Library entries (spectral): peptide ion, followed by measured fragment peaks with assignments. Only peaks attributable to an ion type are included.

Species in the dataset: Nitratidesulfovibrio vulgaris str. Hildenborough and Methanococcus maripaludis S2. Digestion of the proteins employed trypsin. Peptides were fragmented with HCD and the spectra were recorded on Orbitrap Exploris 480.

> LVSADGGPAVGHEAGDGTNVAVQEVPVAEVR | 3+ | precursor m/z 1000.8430
175.1198  4 y1+
185.1656  25 a2+
213.1606  16 b2+
228.1352  4 internal VQ
258.1098  6 internal QE
274.1884  9 y2+
300.1938  6 b3+
335.6992  6 y6++
353.2202  3 b4-H2O+
357.1799  9 internal VQE
403.2327  3 y3+
474.2697  6 y4+
486.2603  5 b5+
504.7787  6 y9-H2O++
600.2990  3 b7+
670.3914  100 y6+
768.3929  3 b9+
769.4617  33 y7+
787.3694  3 b18-H2O++
844.3917  8 b19-H2O++
849.4454  3 b10-H2O+
853.3986  14 b19++
867.4617  6 b10+
893.9263  5 b20-H2O++
898.5042  41 y8+
902.9319  17 b20++
929.4449  5 b21-H2O++
929.9425  7 b21-NH3++
987.9833  3 b22++
1009.5393  8 y9-NH3+
1026.5627  66 y9+
1067.5343  6 y21++
1116.5381  5 b24++
1125.6276  40 y10+
1196.6692  42 y11+
1201.1113  6 y24++
1258.1418  7 y26++
1261.6248  4 b14+
1295.7404  4 y12+
1394.6890  12 y29++
1433.6713  3 b16+
Probability correct: 99%

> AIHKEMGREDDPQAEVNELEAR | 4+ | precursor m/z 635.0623
102.0554  28 immonium E
104.0533  12 immonium M
110.0717  20 immonium H
175.1196  16 y1+
201.0881  11 internal AE
226.1207  13 internal PQ
246.1592  19 y2+
322.1891  15 b3+
375.2000  30 y3+
488.2863  41 y4+
503.2370  17 b13+++
617.3282  35 y5+
641.7985  82 b11++
690.3279  21 b12++
714.3510  19 y6-NH3+
731.3706  100 y6+
754.3541  72 b13++
789.8729  51 b14++
813.4158  11 y7-NH3+
830.4398  39 y7+
845.8889  10 b15-NH3++
854.3956  67 b15++
903.9301  9 b16++
959.4826  16 y8+
1030.5229  14 y9+
1282.5918  17 b11+
Probability correct: 99%

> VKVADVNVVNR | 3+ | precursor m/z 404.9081
158.0921  10 y1-NH3+
175.1197  56 y1+
186.1246  6 internal VN-CO
214.1195  7 internal VN
228.1708  11 b2+
272.1368  20 y2-NH3+
286.1405  9 internal VAD
289.1632  67 y2+
388.2329  100 y3+
414.2355  6 internal KVAD
487.3006  40 y4+
495.2952  5 b5-H2O+
513.3050  39 b5+
601.3453  27 y5+
612.3698  15 b6+
709.3960  5 b7-NH3+
726.4182  22 b7+
Probability correct: 98%

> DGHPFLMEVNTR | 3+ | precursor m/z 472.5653
102.0553  45 immonium E
104.0534  38 immonium M
110.0718  100 immonium H
120.0817  17 immonium F
175.1206  8 y1+
216.0991  8 internal NT
310.1148  35 b3+
373.1842  14 y3-NH3+
390.2119  58 y3+
489.2784  69 y4+
526.2419  8 a5+
554.2391  42 b5+
600.3049  19 y5-H2O+
618.3177  87 y5+
639.3280  15 a6+
667.3235  64 b6+
749.3652  24 y6+
798.3646  19 b7+
927.4207  11 b8+
Probability correct: 99%

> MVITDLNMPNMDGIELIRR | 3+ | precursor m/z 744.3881
104.0534  13 immonium M
175.1198  9 y1+
187.1445  5 internal IT-CO
203.1221  89 a2+
215.1398  7 internal IT
231.1172  64 b2+
312.1542  4 internal ITD-H2O
330.1673  9 internal ITD
344.2014  8 b3+
428.7731  12 y7++
444.2106  4 internal TDLN
445.2545  3 b4+
458.1731  10 internal PNMD
557.3889  3 y4+
560.2800  4 b5+
648.8405  4 y11-NH3++
657.3561  43 y11++
714.3704  3 y12-NH3++
722.8762  19 y12++
771.3926  4 y13-NH3++
779.8989  37 y13++
827.9216  3 y14-NH3++
836.4413  51 y14++
856.5402  29 y7+
885.4446  3 y15-NH3++
893.9573  45 y15++
935.4728  4 y16-H2O++
935.9706  9 y16-NH3++
944.4788  100 y16++
992.0156  5 y17-H2O++
992.5167  7 y17-NH3++
1001.0214  79 y17++
1296.6769  8 y11-NH3+
Probability correct: 99%